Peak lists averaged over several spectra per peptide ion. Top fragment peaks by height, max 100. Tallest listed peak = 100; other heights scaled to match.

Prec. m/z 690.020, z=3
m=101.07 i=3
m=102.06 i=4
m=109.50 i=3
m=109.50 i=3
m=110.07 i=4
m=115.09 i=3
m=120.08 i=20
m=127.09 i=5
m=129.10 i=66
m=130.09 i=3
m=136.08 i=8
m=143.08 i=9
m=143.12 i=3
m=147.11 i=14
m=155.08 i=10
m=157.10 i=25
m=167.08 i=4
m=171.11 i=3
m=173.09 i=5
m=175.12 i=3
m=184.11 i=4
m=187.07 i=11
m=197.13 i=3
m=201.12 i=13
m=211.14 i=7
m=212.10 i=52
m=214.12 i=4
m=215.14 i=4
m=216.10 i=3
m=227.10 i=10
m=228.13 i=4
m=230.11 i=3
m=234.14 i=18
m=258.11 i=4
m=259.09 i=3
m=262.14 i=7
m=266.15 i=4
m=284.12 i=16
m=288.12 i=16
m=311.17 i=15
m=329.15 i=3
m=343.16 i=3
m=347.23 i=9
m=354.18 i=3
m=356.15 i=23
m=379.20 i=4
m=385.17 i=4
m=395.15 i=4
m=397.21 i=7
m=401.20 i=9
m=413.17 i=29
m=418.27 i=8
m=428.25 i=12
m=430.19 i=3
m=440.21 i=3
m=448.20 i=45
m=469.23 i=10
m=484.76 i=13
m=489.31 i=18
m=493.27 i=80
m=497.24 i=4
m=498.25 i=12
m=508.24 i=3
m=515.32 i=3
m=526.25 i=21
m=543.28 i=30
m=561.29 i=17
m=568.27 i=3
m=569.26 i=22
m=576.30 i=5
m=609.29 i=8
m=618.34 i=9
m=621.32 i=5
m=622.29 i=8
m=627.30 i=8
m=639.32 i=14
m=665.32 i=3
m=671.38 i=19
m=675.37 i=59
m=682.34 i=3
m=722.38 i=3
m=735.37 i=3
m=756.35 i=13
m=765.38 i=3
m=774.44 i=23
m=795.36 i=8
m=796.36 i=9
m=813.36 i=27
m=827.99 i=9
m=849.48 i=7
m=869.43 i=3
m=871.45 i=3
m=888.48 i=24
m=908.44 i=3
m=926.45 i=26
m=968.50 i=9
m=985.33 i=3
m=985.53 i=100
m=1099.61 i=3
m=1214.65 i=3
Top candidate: LGPEEITAD(+43.99)IPNVGEAALSK
Probability correct: 0.99
Modifications: carboxylation on D9 | Formula: C89H146N22O34 | Monoisotopic mass: 2067.0372 Da | Intensity explained: 52% | Cleavages seen: 13 of 19 | Protein match: DNA-directed RNA polymerase subunit beta (rpoB, P0A8V2) | Location: 845-864 | Order not shown by the fragments: L1-G2, P3-E4, I6-I10
Peak labels: 147.11 y1, 234.14 y2, 347.23 y3, 418.27 y4, 489.31 y5, 618.34 y6, 675.37 y7, 774.44 y8, 888.48 y9, 985.53 y10, 493.27 y10++, 171.11 b2, 397.21 b4, 526.25 b5, 129.10 y1-H2O, 130.09 y1-NH3, 201.12 y4-NH3++, 871.45 y9-NH3, 968.50 y10-NH3, 484.76 y10-NH3++, 379.20 b4-H2O, 508.24 b5-H2O, 621.32 b6-H2O, 722.38 b7-H2O, 143.12 a2, 498.25 a5, 258.11 int. GEA, 284.12 int. GPE, 311.17 int. PNV, 329.15 int. GEAA, 356.15 int. PEE, 413.17 int. GPEE, 469.23 int. PEEI, 497.24 int. PNVGE, 568.27 int. PNVGEA, 102.06 E immonium

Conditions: The sample was taken from Escherichia coli. The fragments were produced by HCD.